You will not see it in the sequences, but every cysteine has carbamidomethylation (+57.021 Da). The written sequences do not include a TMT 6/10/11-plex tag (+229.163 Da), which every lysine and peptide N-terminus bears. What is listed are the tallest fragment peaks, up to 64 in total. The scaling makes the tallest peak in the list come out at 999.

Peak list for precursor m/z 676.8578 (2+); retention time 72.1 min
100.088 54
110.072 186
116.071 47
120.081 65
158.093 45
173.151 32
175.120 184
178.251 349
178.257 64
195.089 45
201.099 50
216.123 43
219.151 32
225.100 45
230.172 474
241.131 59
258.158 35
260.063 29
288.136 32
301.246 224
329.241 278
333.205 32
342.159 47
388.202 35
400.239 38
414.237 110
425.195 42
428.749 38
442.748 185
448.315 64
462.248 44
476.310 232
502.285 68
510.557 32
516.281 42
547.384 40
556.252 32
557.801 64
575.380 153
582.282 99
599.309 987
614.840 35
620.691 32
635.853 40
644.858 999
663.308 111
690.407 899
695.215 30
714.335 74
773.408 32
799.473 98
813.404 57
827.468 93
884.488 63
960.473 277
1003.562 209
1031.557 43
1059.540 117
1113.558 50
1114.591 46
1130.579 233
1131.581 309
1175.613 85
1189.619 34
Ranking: {"VFVDHGFM[Oxidation]R": "very strong, 99%"}
Elemental formula: C59[13C]4H94N15[15N]O15S; Precursor error: +7.4 ppm; Explained intensity: 73%; Bond coverage: 8 of 8; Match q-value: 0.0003; From protein: GMP synthase [glutamine-hydrolyzing] (guaA, B8FNW7); Neutral mass: 1351.701 Da; Residues whose order the peaks leave open: none
Assigned peaks: 110.072 -> H immonium; 120.081 -> F immonium; 158.093 -> y(1)-NH3; 175.120 -> y(1); 230.172 -> tag ion; 258.158 -> y(2)-CH4SO; 301.246 -> a(1); 329.241 -> b(1); 342.159 -> internal-HGF; 414.237 -> b(5)++; 442.748 -> b(6)++; 448.315 -> a(2); 462.248 -> y(4)-CH4SO; 476.310 -> b(2); 516.281 -> b(7)++; 547.384 -> a(3); 575.380 -> b(3); 599.309 -> y(5)-CH4SO; 644.858 -> parent-CH4SO++; 663.308 -> y(5); 690.407 -> b(4); 714.335 -> y(6)-CH4SO; 799.473 -> a(5); 813.404 -> y(7)-CH4SO; 827.468 -> b(5); 884.488 -> b(6); 960.473 -> y(8)-CH4SO; 1003.562 -> a(7); 1031.557 -> b(7); 1114.591 -> b(8)-CH4SO

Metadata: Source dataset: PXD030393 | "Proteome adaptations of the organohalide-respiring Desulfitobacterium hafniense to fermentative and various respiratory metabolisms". The sample was sourced from Desulfitobacterium hafniense DCB-2. Sample conditions: strain: DCB-2; material: cells; extract: OFF-Gel peptide fraction; fraction: 10. The proteins had been digested by trypsin. Mass spectrometer: Orbitrap Fusion Lumos. Fragmentation method: HCD.